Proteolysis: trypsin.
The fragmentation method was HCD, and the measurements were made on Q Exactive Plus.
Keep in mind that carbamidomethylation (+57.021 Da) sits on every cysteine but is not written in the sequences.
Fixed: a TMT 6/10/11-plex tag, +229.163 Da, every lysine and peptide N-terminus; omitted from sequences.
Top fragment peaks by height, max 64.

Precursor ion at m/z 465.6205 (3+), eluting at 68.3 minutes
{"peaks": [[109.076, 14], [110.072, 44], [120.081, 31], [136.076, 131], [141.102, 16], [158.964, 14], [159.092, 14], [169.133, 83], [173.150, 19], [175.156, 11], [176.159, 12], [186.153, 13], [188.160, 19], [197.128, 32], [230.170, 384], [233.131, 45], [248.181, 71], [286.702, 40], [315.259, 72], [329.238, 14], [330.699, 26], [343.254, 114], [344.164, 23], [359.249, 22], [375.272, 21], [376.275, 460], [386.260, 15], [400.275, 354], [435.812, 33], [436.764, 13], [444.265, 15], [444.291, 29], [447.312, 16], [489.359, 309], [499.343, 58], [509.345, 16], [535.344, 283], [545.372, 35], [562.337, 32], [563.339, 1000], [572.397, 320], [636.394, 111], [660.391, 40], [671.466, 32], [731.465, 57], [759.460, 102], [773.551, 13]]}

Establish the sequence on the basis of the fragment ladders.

Precursor neutral mass is 1393.840 Da (m/z 465.6205, charge state 3+).

y ladder from the C-terminus, baseline water + proton = 19.018:
y1 376.275: +357.257 = K(+229.16)
y2 489.359: +113.084 = L/I
y3 636.394: +147.035 = M(+15.99)
Mass difference, last y ion to MH+: 758.45 = an open gap

From the N-terminus, the b series, with one proton (1.007) as its origin:
b1 343.254: +342.247 = L/I with the terminal +229.16
b2 400.275: +57.021 = G
b3 563.339: +163.064 = Y
b4 660.391: +97.052 = P
b5 759.460: +99.069 = V
MH+ less water exceeds the last b ion by 617.38, corresponding to an open gap

This spectrum was matched to IGYPVM[+15.9949]IK, which has a computed mass of 1393.841 Da. The masses do not tell L from I, so that choice is not read from the ladders.

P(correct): 99%
Ion assignments: 563.339: b3 | 376.275: y1 | 230.170: intact tag | 400.275: b2 | 572.397: y3-CH4SO | 489.359: y2 | 535.344: a3 | 136.076: immonium Y | 343.254: b1 | 636.394: y3 | 759.460: b5 | 169.133: int(PV-CO) | 315.259: a1 | 731.465: a5 | 660.391: b4 | 671.466: y4-CH4SO | 197.128: int(PV) | 444.291: p-CH4SO+++ | 344.164: int(PVM[+15.9949]) | 359.249: y1-NH3